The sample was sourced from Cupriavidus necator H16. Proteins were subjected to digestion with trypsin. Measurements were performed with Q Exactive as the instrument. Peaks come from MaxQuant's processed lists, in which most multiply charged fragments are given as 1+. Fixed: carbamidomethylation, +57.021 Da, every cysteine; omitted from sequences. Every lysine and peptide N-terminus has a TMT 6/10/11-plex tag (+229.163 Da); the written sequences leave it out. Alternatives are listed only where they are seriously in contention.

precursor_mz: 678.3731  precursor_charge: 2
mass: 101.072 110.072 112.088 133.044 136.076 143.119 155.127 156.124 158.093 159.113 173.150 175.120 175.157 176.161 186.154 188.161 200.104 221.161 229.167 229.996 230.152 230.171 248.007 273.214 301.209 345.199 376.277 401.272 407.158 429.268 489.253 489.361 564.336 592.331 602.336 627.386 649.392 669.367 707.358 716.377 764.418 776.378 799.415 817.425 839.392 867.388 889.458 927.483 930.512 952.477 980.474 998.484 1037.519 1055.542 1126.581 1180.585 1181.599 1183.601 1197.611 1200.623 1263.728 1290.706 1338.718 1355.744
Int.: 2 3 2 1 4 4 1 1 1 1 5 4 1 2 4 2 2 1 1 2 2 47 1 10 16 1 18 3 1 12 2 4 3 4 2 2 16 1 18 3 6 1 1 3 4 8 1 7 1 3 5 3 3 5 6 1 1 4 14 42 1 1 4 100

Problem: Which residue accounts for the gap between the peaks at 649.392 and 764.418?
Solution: Taking the difference yields 115.026, in agreement with aspartate (D), residue mass 115.027.

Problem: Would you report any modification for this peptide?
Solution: No reportable modification.

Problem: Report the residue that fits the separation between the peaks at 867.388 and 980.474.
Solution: The observed gap, 113.086, agrees with the residue mass of leucine or isoleucine (L/I), 113.084.

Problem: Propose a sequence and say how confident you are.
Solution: AQYDCIK (0.99)

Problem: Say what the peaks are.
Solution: imm Q at 101.072, imm C(cam) at 133.044, imm Y at 136.076, whole tag at 230.171, a1 at 273.214, b1 at 301.209, y1 at 376.277, a2 at 401.272, int QYD at 407.158, b2 at 429.268, y2 at 489.361, a3 at 564.336, b3 at 592.331, y3 at 649.392, precursor-H2O++ at 669.367, b4 at 707.358, y4 at 764.418, a5 at 839.392, b5 at 867.388, y5 at 927.483, a6 at 952.477, b6 at 980.474, y6 at 1055.542, precursor at 1355.744